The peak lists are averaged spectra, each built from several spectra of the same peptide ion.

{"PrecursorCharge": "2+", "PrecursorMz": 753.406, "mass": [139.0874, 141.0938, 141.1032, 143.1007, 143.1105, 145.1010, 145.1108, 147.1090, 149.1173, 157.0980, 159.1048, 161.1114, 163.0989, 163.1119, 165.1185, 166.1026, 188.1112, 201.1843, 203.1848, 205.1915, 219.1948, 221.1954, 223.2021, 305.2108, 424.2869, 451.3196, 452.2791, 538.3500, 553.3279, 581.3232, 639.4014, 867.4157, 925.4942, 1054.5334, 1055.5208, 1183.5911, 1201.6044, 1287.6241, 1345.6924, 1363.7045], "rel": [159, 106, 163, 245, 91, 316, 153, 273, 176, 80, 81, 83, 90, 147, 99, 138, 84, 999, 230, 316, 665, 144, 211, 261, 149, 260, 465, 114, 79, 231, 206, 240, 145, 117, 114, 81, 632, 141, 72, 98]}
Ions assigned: 451.3196 y1, 538.3500 y2, 639.4014 y3, 925.4942 y6, 1054.5334 y7, 452.2791 b1, 581.3232 b2, 867.4157 b5, 424.2869 a1, 553.3279 a2, 305.2108 tag ion, 1055.5208 y7 iso1
Best candidate: [iTRAQ8plex]-FEGNDTSK[iTRAQ8plex]
Assignment confidence: high, 99%

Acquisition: The origin of the sample is Escherichia coli. Note that fragmentation was by HCD.